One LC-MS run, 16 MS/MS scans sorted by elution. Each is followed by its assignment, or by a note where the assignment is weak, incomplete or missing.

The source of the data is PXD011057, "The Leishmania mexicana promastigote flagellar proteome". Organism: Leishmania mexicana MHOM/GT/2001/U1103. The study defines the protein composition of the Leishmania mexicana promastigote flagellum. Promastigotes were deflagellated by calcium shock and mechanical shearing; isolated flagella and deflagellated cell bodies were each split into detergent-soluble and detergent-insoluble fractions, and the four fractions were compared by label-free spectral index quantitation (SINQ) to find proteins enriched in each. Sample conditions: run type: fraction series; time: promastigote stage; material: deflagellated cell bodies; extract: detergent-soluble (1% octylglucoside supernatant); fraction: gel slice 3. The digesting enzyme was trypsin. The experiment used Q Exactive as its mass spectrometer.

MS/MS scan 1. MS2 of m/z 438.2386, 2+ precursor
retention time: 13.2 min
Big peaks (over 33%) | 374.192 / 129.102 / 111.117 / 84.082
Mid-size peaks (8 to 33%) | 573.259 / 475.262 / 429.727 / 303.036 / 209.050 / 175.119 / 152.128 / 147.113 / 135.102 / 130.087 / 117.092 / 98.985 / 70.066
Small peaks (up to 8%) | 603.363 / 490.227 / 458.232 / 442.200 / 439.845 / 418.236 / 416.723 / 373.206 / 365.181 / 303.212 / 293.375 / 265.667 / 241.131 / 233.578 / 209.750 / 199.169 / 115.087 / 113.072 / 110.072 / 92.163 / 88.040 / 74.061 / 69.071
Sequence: TRAEDRK
Posterior probability: 0.30
Other candidates: anything else (0.70)
Observed mass: 874.463 Da
Peak identities:
74.061  a1+
84.082  imm K-NH3
88.040  imm D
129.102  y1-H2O+
130.087  y1-NH3+
147.113  y1+
241.131  b2-NH3+
303.212  y2+
365.181  b6++
418.236  y3+
429.727  prec-NH3++
458.232  b4+
573.259  b5+

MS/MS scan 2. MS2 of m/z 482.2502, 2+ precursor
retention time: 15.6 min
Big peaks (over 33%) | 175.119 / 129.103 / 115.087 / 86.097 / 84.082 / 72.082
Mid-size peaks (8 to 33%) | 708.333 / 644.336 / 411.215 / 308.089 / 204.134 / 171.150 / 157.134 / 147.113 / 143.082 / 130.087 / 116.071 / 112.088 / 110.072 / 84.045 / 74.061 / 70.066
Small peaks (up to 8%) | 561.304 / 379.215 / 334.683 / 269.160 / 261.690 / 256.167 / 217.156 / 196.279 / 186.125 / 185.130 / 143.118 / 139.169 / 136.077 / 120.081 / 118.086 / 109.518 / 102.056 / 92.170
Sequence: AALM[+15.9949]NDKGK
Posterior probability: 0.85
Other candidates: anything else (0.15)
Elemental formula: C39H70N12O14S; Mass error: +0.3 ppm; Intensity explained: 62%; Observed mass: 962.486 Da; Residues the ladder does not order: N5-K7
Peak identities:
84.082  imm K-NH3
86.097  imm L/I
115.087  a2+
129.103  y1-H2O+
130.087  y1-NH3+
143.082  b2+
147.113  y1+
186.125  y2-H2O+
204.134  y2+
256.167  b3+
379.215  y7-CH4SO++
411.215  y7++
561.304  y5+
644.336  y6-CH4SO+
708.333  y6+

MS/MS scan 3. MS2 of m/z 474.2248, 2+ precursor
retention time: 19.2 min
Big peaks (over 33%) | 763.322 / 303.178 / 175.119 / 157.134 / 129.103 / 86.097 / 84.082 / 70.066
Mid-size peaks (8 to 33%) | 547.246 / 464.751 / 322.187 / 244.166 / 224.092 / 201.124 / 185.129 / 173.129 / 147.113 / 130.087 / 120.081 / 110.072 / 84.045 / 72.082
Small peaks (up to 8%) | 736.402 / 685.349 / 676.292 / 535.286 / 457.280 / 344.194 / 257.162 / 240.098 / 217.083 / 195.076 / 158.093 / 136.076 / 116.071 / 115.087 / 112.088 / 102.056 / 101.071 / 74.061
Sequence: ALSEEDQR
Posterior probability: 0.85
Other candidates: anything else (0.15)
Elemental formula: C37H62N12O17; Mass error: -0.6 ppm; Intensity explained: 56%; Observed mass: 946.435 Da; Residues the ladder does not order: A1-L2, E5-D6
Peak identities:
84.045  imm E-H2O
86.097  imm L/I
101.071  imm Q
102.056  imm E
112.088  imm R-NH3
157.134  a2+
158.093  y1-NH3+
173.129  int(LS-CO)
175.119  y1+
185.129  b2+
201.124  int(LS)
217.083  int(SE)
244.166  a3+
303.178  y2+
547.246  y4+
676.292  y5+
763.322  y6+

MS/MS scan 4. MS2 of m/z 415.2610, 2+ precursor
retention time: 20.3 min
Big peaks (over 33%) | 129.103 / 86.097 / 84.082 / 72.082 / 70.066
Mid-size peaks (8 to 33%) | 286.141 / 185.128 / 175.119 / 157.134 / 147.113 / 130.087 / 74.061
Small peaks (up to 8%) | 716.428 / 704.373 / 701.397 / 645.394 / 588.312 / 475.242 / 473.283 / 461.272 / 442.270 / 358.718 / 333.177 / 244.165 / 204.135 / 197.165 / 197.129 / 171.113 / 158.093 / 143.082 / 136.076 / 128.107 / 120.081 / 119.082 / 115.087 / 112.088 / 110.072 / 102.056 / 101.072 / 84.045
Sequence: LAALKEGK
Posterior probability: 0.95
Other candidates: none in contention
Elemental formula: C37H68N10O11; Mass error: +0.7 ppm; Intensity explained: 64%; Observed mass: 828.507 Da; Residues the ladder does not order: A3-L4
Peak identities:
84.045  imm E-H2O
84.082  imm K-NH3
86.097  imm L/I
102.056  imm E
129.103  y1-H2O+
130.087  y1-NH3+
147.113  y1+
157.134  a2+
185.128  b2+
204.135  y2+
333.177  y3+
358.718  y7++
442.270  int(ALKE)
461.272  y4+
645.394  y6+
716.428  y7+

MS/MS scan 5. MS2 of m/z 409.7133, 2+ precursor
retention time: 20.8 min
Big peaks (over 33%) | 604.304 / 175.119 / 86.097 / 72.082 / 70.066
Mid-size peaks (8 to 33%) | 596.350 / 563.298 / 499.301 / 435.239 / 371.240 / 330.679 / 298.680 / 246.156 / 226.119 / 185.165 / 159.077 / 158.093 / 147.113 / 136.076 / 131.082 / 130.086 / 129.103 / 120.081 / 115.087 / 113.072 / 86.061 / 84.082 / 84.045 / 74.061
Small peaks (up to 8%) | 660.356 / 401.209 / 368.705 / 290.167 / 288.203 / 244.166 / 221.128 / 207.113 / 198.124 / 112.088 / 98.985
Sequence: GTPQLM[+15.9949]R
Posterior probability: 0.60
Other candidates: anything else (0.40)
Observed mass: 817.412 Da
Peak identities:
70.066  imm P
74.061  imm T
84.045  imm Q-NH3
86.097  imm L/I
112.088  imm R-NH3
131.082  a2+
158.093  y1-NH3+
159.077  b2+
175.119  y1+
198.124  int(PQ-CO)
226.119  int(PQ)
298.680  y5-CH4SO++
330.679  y5++
371.240  y3-CH4SO+
435.239  y3+
499.301  y4-CH4SO+
563.298  y4+
596.350  y5-CH4SO+
660.356  y5+

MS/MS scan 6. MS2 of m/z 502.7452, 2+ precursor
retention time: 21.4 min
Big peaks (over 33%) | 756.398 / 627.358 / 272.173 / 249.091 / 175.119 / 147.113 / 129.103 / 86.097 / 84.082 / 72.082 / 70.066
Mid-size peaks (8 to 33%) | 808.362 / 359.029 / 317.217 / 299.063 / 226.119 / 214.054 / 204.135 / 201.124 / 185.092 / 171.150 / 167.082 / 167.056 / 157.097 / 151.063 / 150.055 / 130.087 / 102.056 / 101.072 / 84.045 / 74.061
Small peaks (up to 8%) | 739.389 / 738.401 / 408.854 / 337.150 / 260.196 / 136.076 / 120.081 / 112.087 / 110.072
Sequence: TM[+15.9949]EPQLNR
Posterior probability: 0.50
Other candidates: anything else (0.50)
Observed mass: 1003.476 Da
Peak identities:
70.066  imm P
74.061  a1+
84.045  imm E-H2O
86.097  imm L/I
101.072  imm Q
102.056  imm E
112.087  imm R-NH3
175.119  y1+
185.092  b2-CH4SO+
249.091  b2+
627.358  y5+
738.401  y6-H2O+
756.398  y6+

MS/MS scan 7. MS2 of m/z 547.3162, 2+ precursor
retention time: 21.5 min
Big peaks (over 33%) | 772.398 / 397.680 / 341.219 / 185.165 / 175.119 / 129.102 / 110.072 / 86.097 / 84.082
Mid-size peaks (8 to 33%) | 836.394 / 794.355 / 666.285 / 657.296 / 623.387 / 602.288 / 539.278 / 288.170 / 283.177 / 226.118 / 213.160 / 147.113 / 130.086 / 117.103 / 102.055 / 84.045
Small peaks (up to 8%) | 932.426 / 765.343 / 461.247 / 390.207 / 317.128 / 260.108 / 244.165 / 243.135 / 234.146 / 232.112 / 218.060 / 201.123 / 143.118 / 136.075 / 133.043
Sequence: VLEEPGKPPK
Posterior probability: 0.85
Other candidates: anything else (0.15)
Elemental formula: C50H84N12O15; Mass error: -0.1 ppm; Intensity explained: 54%; Observed mass: 1092.618 Da; Residues the ladder does not order: V1-L2, P5-K7
Peak identities:
84.045  imm E-H2O
84.082  imm K-NH3
86.097  imm L/I
102.055  imm E
129.102  y1-H2O+
130.086  y1-NH3+
147.113  y1+
185.165  a2+
213.160  b2+
244.165  y2+
283.177  int(PGK)
341.219  y3+
623.387  y6+

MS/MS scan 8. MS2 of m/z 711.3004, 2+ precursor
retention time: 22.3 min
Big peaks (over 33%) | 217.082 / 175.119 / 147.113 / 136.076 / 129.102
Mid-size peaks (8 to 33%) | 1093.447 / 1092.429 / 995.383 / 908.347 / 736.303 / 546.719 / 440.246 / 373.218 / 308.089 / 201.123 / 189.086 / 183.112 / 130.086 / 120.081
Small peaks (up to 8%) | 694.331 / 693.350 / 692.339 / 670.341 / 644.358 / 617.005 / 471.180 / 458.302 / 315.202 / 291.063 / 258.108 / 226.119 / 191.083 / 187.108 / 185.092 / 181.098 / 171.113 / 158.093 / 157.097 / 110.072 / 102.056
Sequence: SELPSGDAC[+57.0215]ESNR
Posterior probability: 0.85
Other candidates: anything else (0.15)
Elemental formula: C54H88N18O25S; Mass error: -1.8 ppm; Intensity explained: 37%; Observed mass: 1420.586 Da; Residues the ladder does not order: S1-E2, G6-D7, A8-N12
Peak identities:
102.056  imm E
158.093  y1-NH3+
175.119  y1+
189.086  a2+
217.082  b2+
546.719  y10++
736.303  y6+
908.347  y8+
995.383  y9+
1092.429  y10+

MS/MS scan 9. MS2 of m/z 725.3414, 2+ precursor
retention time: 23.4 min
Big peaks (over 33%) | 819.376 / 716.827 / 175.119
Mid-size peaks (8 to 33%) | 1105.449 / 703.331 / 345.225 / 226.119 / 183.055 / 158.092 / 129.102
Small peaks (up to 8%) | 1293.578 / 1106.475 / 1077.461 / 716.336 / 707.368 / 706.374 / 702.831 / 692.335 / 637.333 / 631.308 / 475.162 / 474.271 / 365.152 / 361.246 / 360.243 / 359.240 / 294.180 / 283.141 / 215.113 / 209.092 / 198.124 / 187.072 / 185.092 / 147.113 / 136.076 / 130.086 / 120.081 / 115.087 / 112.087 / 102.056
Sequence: unassigned
Observed mass: 1448.668 Da

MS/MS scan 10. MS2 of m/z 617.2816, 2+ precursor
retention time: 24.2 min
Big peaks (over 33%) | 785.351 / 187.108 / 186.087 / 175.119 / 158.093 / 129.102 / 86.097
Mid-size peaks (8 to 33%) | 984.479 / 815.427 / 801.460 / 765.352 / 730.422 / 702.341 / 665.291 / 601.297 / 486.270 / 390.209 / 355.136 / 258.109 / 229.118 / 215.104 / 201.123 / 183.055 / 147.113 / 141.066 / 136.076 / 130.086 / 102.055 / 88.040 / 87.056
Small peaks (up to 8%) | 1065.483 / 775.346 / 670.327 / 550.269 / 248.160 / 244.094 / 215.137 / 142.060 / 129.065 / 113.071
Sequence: unassigned
Observed mass: 1232.549 Da

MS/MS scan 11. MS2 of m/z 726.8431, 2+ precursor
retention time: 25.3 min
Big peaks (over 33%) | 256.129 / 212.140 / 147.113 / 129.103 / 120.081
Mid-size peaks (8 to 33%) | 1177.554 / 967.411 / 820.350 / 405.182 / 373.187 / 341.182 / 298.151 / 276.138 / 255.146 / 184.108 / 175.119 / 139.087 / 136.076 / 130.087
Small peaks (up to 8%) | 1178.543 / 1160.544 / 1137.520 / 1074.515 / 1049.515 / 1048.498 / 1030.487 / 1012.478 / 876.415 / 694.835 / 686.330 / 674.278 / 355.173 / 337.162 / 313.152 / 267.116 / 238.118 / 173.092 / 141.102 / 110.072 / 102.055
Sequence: no reliable match
Observed mass: 1451.672 Da

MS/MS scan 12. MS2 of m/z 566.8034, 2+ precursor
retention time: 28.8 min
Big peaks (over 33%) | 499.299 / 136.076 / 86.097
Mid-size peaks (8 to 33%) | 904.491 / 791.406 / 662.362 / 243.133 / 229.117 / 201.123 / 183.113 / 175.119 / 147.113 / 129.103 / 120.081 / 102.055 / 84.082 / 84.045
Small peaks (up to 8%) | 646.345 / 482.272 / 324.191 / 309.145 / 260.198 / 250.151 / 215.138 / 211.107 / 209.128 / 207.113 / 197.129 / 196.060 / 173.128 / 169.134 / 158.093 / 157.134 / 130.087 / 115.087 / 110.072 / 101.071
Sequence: EVIEYPVAGR
Posterior probability: 0.90
Other candidates: none in contention
Elemental formula: C51H81N13O16; Mass error: -0.2 ppm; Intensity explained: 73%; Observed mass: 1131.592 Da; Residues the ladder does not order: E1-V2, P6-G9
Peak identities:
84.045  imm E-H2O
86.097  imm L/I
102.055  a1+
136.076  imm Y
158.093  y1-NH3+
169.134  int(PV-CO)
175.119  y1+
197.129  int(PV)
201.123  a2+
211.107  b2-H2O+
215.138  int(IE-CO)
229.117  b2+
243.133  int(IE)
250.151  y5++
324.191  b3-H2O+
482.272  y5-NH3+
499.299  y5+
662.362  y6+
791.406  y7+
904.491  y8+

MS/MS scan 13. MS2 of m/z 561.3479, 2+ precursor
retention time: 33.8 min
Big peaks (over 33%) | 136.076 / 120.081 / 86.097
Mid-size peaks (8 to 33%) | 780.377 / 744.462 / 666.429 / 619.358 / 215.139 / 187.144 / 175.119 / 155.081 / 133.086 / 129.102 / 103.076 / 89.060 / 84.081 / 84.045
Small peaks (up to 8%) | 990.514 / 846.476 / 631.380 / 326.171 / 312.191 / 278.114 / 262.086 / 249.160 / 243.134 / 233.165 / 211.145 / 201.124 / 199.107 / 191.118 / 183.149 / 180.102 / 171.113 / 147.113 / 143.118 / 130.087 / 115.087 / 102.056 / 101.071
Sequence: unassigned
Observed mass: 1120.681 Da

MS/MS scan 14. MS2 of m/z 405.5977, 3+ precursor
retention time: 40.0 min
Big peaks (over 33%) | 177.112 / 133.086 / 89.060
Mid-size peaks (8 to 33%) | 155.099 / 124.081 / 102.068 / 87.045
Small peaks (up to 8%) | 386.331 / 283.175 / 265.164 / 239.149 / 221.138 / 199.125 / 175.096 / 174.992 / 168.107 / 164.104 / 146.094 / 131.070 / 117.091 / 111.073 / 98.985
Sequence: no confident match
Observed mass: 1213.771 Da

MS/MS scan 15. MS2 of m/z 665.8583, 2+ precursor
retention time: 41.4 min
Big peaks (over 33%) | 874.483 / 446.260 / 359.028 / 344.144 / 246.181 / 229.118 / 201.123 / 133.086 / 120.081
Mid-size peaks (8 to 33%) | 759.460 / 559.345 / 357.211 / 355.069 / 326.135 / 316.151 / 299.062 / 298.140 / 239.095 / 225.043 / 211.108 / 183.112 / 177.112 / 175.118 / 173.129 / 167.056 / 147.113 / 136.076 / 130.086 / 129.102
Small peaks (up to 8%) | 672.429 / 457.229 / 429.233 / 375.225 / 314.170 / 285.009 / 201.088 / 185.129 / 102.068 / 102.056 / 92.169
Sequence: VEIDDRIPM[+15.9949]VK
Posterior probability: 0.25
Other candidates: anything else (0.75)
Observed mass: 1329.702 Da
Peak identities:
102.056  imm E
129.102  y1-H2O+
130.086  y1-NH3+
147.113  y1+
201.123  a2+
211.108  b2-H2O+
229.118  b2+
246.181  y2+
344.144  int(IDD)
429.233  y7-NH3++
457.229  b4+
759.460  y6+
874.483  y7+

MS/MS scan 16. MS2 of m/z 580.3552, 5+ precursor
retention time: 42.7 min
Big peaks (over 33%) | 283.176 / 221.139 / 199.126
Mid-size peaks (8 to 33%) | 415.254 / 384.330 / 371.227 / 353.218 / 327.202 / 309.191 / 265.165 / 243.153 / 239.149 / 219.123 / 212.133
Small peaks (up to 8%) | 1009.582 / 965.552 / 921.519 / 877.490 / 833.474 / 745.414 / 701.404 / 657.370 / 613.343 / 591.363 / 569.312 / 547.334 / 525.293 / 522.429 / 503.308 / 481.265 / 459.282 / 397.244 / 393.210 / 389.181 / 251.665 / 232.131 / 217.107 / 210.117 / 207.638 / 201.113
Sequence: unknown
Observed mass: 2896.740 Da